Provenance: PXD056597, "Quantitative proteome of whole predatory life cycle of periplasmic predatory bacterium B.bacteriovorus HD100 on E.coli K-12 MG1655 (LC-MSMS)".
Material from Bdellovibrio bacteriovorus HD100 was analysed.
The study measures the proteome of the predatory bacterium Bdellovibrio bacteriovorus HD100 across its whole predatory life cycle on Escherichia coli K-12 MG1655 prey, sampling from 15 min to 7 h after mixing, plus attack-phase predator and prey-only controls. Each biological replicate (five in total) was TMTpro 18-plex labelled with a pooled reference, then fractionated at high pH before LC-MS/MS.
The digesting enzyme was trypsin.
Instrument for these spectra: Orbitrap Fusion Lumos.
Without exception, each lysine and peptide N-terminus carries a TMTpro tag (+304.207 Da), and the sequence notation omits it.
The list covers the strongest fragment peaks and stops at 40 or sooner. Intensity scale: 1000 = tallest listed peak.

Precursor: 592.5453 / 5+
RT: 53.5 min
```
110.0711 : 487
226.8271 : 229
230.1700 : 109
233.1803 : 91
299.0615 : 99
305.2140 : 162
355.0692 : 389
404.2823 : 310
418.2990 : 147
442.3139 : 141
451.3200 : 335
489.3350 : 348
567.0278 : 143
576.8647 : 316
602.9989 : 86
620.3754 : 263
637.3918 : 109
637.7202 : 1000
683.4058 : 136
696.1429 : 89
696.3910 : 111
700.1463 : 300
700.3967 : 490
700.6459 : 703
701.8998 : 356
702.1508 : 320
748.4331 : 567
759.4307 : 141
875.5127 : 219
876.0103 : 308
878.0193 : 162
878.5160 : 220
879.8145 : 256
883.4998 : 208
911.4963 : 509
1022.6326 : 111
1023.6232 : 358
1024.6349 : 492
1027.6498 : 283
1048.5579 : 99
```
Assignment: LAMQYHPDKNPGDKK, confident
Chemical formula: C108[13C]28H220N26[15N]8O35S
Theoretical neutral mass: 2957.6903 Da
Share of listed intensity explained: 45%
Bond coverage: 10 of 14
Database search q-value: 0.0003
Organism: Bdellovibrio bacteriovorus
Neutral mass: 2957.690 Da
Assigned peaks: 110.0711 immonium H, 305.2140 intact tag, 418.2990 b1, 442.3139 y2 2+, 451.3200 y1, 489.3350 b2, 567.0278 y7 3+, 576.8647 y5 2+, 602.9989 b10 3+, 620.3754 b3, 637.7202 y9 3+, 683.4058 y10 3+, 748.4331 b4, 759.4307 int PDKN, 883.4998 a5, 911.4963 b5, 1048.5579 b6